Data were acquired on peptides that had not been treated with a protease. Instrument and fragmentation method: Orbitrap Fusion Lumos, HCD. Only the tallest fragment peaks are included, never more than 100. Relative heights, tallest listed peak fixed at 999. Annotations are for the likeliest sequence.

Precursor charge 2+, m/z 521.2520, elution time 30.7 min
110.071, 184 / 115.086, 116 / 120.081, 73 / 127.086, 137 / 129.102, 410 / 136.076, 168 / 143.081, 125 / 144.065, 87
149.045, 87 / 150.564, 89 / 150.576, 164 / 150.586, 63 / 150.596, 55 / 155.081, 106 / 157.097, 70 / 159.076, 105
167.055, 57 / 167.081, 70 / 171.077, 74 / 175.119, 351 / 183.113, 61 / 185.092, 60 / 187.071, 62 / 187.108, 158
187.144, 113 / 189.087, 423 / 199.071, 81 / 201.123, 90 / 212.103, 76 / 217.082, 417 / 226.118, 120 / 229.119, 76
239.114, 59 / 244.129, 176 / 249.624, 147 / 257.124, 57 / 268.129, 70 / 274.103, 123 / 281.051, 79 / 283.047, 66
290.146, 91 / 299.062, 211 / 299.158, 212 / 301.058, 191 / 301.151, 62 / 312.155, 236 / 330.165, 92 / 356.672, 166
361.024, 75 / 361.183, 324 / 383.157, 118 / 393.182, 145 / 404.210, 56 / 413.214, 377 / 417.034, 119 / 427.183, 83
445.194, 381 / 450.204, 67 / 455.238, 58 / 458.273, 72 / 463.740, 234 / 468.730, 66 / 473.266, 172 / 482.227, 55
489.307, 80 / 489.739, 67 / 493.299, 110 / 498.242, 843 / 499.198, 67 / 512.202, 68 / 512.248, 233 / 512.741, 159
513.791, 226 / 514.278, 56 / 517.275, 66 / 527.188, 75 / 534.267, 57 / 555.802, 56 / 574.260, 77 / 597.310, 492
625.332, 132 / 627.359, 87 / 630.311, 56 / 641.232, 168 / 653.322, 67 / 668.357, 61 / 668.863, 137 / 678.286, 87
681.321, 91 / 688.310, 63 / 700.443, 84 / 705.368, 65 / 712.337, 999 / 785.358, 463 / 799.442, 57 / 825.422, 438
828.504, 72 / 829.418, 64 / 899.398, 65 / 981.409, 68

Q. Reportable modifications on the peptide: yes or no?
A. None.

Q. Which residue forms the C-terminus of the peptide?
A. Residue: arginine (R).

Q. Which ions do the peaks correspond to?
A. y1 +R = 175.12; y2 +D = 290.15; y3 +A = 361.18; y4 +H = 498.24; y4²⁺ = 249.62; y5 +V = 597.31; y5²⁺ = 299.16; y6 +D = 712.34; y6²⁺ = 356.67; y7 +L = 825.42; y7²⁺ = 413.21; y8²⁺ +T = 463.74; b2 +DT = 217.08; b3 +L = 330.17; b4 +D = 445.19; b6 +VH = 681.32; y7-H2O²⁺ = 404.21; b2-H2O = 199.07; b3-H2O = 312.16; b4-H2O = 427.18; a2 = 189.09; a6 = 653.32; precursor-H2O²⁺ = 512.25; precursor-NH3²⁺ = 512.74; AD-CO internal = 159.08; AD internal = 187.07; LD-CO internal = 201.12; LD internal = 229.12; immonium H = 110.07

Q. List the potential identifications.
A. DTLDVHADR 0.99

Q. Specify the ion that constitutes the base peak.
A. The signal at m/z 712.337 corresponds to y6, namely the last 6 residues (DVHADR), charge 1+.